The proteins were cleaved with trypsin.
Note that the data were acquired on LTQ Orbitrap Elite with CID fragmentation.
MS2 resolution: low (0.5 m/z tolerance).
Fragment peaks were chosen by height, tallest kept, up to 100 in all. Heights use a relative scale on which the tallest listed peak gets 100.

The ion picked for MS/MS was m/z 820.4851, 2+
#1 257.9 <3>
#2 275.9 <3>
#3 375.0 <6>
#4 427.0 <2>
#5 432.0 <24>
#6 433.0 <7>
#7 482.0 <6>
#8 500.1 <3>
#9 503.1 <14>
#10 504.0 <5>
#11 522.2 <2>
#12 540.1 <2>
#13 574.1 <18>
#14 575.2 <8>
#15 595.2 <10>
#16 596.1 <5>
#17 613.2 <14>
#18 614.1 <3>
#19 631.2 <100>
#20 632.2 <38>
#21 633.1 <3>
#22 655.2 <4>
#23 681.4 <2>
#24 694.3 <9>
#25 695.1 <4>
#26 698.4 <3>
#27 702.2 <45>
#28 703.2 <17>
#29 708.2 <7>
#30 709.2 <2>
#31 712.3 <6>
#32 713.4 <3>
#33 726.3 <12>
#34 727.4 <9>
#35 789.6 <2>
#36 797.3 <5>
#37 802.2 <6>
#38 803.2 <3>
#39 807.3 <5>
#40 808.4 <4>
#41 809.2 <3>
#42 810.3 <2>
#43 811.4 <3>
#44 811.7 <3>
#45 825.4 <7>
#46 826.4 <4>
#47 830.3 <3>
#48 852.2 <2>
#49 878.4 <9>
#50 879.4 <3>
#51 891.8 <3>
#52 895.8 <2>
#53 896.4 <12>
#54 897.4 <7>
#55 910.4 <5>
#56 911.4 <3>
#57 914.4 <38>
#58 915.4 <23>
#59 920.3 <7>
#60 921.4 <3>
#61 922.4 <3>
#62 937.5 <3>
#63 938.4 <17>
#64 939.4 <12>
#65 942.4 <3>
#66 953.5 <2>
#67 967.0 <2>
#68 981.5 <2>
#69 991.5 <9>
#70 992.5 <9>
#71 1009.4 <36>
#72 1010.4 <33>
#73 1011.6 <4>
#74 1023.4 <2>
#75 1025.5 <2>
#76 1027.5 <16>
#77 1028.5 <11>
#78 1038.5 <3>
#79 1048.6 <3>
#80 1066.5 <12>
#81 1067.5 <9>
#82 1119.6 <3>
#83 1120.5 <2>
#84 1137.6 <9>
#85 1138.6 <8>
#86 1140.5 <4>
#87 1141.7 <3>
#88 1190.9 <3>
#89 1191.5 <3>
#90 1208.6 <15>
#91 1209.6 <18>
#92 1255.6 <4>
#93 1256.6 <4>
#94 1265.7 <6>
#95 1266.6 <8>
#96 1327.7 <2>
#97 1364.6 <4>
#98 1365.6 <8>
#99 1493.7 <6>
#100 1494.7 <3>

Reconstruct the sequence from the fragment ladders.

The precursor has m/z 820.4851 and charge 2+, which gives a neutral mass of 1638.956 Da.

We read the y series from the C-terminus, starting from water plus a proton (19.018):
y2 275.9: +256.9 = a mass that would fit A + W, or C(+57.02) + P, or E + K/Q, or R + T
y3 375.0: +99.1 = V
y4 432.0: +57.0 = G
y5 503.1: +71.1 = A
y6 574.1: +71.0 = A
y7 631.2: +57.1 = G
y8 702.2: +71.0 = A
y10 914.4: +212.2 = a mass that would fit D + P, or L/I + V
y11 1027.5: +113.1 = L/I
y12 1140.5: +113.0 = L/I
y13 1255.6: +115.1 = D
What is left from the last y ion to MH+: 384.4 = an unread stretch

b series, N-terminal residue first, counted from a proton (1.007):
b? 500.1: +499.1 = an unread stretch
b? 613.2: +113.1 = L/I
b? 726.3: +113.1 = L/I
b? 825.4: +99.1 = V
b? 938.4: +113.0 = L/I
b? 1009.4: +71.0 = A
b? 1066.5: +57.1 = G
b? 1137.6: +71.1 = A
b? 1208.6: +71.0 = A
b? 1265.7: +57.1 = G
b? 1364.6: +98.9 = V
b? 1493.7: +129.1 = E
The whole peptide (MH+ - H2O) lies 128.3 above the last b ion, matching K/Q

Combined: <gap 384.4>DLLVLAGAAGVE(K/Q). These steps give only the mass of each gap. Any L could be I.

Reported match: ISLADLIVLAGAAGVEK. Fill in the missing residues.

The gap of 384.4 is ISLA, calculated 384.237.
Whole peptide: calculated 1638.956 Da, measured 1638.956.

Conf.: very strong, 99%
Fragment ions: y2 at 275.9 | y3 at 375.0 | y4 at 432.0 | y4+i at 433.0 | b5-18 at 482.0 | b5 at 500.1 | y5 at 503.1 | y5+i at 504.0 | y6 at 574.1 | y6+i at 575.2 | b6-18 at 595.2 | b6-18+i at 596.1 | b6 at 613.2 | b6+i at 614.1 | y7 at 631.2 | y7+i at 632.2 | a7 at 698.4 | y8 at 702.2 | y8+i at 703.2 | b7-18 at 708.2 | b7-18+i at 709.2 | b7 at 726.3 | b8-18 at 807.3 | prec-18^2 at 811.4 | b8 at 825.4 | b8+i at 826.4 | y10-18 at 896.4 | y10 at 914.4 | y10+i at 915.4 | b9-18 at 920.3 | b9-18+i at 921.4 | b9 at 938.4 | b9+i at 939.4 | b10-18 at 991.5 | b10 at 1009.4 | y11 at 1027.5 | y11+i at 1028.5 | a11 at 1038.5 | b11 at 1066.5 | b11+i at 1067.5 | b12-18 at 1119.6 | b12-18+i at 1120.5 | b12 at 1137.6 | b12+i at 1138.6 | y12 at 1140.5 | y12+i at 1141.7 | b13 at 1208.6 | y13 at 1255.6 | b14 at 1265.7 | b15 at 1364.6 | b16 at 1493.7 | b16+i at 1494.7